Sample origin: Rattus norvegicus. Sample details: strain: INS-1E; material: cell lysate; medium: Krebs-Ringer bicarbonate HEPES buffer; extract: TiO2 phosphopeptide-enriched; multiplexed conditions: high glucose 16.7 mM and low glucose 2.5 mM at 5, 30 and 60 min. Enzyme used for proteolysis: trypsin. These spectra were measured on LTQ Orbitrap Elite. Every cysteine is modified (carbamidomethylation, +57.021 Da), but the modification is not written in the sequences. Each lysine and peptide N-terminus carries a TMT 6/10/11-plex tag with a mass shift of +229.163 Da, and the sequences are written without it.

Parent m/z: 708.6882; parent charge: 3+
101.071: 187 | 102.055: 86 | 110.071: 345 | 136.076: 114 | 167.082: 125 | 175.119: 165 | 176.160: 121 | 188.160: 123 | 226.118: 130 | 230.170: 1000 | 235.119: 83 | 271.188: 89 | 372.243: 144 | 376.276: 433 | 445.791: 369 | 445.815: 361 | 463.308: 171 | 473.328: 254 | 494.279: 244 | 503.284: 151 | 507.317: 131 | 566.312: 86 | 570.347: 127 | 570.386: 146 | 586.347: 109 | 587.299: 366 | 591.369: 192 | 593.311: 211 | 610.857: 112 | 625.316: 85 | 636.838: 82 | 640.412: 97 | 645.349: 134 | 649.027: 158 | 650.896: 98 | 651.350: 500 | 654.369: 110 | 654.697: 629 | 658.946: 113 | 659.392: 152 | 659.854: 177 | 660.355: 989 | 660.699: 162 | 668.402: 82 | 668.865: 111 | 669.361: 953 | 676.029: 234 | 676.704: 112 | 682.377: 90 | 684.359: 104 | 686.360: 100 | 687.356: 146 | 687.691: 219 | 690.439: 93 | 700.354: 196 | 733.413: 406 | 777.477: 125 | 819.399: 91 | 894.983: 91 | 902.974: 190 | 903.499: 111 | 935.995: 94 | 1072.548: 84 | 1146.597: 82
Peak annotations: 376.28 y1+ +K, 463.31 y2+ +S, 591.37 y3+ +Q, 690.44 y4+ +V, 777.48 y5+ +S, 372.24 b3-H3PO4++, 494.28 b5-H3PO4++, 625.32 b7-H3PO4++, 676.03 prec-H3PO4+++, 687.36 prec-CH4SO+++, 101.07 immonium Q, 102.06 immonium E, 230.17 intact tag, 687.69 prec-CH4SO+++ iso1
Putative peptide: SKS(+79.97)EDM(+15.99)DSVQSK 60%; S(+79.97)KSEDM(+15.99)DSVQSK 30%
The site of the modification is ambiguous.
Precursor neutral mass: 2123.043 Da